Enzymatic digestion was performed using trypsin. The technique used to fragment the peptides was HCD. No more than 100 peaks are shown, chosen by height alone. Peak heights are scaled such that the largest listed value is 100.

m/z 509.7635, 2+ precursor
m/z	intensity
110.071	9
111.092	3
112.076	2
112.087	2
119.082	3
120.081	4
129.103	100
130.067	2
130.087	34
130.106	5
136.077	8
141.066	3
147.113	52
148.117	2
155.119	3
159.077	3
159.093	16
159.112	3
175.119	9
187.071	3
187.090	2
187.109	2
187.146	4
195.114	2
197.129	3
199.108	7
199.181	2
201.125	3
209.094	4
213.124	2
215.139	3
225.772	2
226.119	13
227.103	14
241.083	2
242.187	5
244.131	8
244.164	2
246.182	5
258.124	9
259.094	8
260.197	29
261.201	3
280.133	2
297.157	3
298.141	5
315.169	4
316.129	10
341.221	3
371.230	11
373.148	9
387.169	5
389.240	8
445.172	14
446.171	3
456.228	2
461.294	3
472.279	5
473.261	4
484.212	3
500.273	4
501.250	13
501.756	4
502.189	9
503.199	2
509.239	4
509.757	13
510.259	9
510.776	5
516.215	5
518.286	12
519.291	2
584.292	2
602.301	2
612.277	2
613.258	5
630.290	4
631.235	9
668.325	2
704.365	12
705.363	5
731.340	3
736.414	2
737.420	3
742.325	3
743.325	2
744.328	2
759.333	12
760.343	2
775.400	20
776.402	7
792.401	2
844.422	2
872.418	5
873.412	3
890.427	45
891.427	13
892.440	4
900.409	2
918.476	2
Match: KDAWEELK, 99%
Molecular formula: C46H71N11O15; Error: -0.7 ppm; Share of listed intensity explained: 71%; Bonds covered: 7 of 7; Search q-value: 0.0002; Residues the ladder does not order: none
Identified fragments: {"147.113": "y1 +K", "260.197": "y2 +L", "389.240": "y3 +E", "518.286": "y4 +E", "704.365": "y5 +W", "775.400": "y6 +A", "890.427": "y7 +D", "244.131": "b2 +KD", "315.169": "b3 +A", "501.250": "b4 +W", "630.290": "b5 +E", "759.333": "b6 +E", "872.418": "b7 +L", "129.103": "y1-H2O", "130.087": "y1-NH3", "242.187": "y2-H2O", "371.230": "y3-H2O", "500.273": "y4-H2O", "226.119": "b2-H2O", "227.103": "b2-NH3", "297.157": "b3-H2O", "298.141": "b3-NH3", "612.277": "b5-H2O", "613.258": "b5-NH3", "731.340": "a6", "844.422": "a7", "159.077": "DA-CO internal", "187.071": "DA internal", "241.083": "EE-H2O internal", "258.124": "AW internal", "259.094": "EE internal", "316.129": "WE internal", "387.169": "AWE internal", "445.172": "WEE internal", "159.093": "immonium W", "130.106": "y1-H2O isotope", "148.117": "y1 isotope", "261.201": "y2 isotope", "446.171": "WEE internal isotope", "519.291": "y4 isotope", "705.363": "y5 isotope", "760.343": "b6 isotope", "776.402": "y6 isotope", "891.427": "y7 isotope"}